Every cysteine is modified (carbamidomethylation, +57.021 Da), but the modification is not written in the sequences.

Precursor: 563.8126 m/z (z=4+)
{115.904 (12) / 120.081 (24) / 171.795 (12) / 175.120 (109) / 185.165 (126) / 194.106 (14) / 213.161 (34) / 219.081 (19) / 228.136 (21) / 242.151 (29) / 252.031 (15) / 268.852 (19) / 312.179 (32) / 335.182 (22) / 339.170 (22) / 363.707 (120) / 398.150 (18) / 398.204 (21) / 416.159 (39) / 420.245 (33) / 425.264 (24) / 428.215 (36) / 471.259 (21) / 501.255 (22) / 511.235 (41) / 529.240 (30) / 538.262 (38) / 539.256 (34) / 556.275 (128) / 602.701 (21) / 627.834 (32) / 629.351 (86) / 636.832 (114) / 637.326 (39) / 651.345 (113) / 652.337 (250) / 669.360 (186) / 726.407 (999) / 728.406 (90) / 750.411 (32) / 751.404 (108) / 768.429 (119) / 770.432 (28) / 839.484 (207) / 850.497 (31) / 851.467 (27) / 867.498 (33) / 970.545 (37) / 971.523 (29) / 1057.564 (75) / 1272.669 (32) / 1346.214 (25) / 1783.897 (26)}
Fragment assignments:
mz,ion
175.12,y1
312.18,y2
425.26,y3
629.35,y5
726.41,y6
363.71,y6^2
839.48,y7
1057.56,y9
636.83,y12^2
242.15,b2
556.28,b5
669.36,b6
768.43,b7
867.50,b8
538.26,b5-H2O
651.35,b6-H2O
652.34,b6-NH3
750.41,b7-H2O
751.40,b7-NH3
185.17,internal LV-CO
213.16,internal LV
219.08,internal SM
228.14,internal NL
428.22,internal LAEN
120.08,F immonium
Ranking:
* QLAENLVVIGGTSMLPGFLHR (0.99)
Theoretical neutral mass: 2251.2147 Da | Bonds covered: 13 of 20 | Protein: Actin-related protein 10 (ACTR10, Q9NZ32) | Protein's organism: Homo sapiens | Order not shown by the fragments: Q1-L2, A3-N5, G10-T12, S13-M14, G17-F18

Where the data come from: Material from Homo sapiens was analysed. Digestion enzyme: trypsin. Fragmentation method: HCD.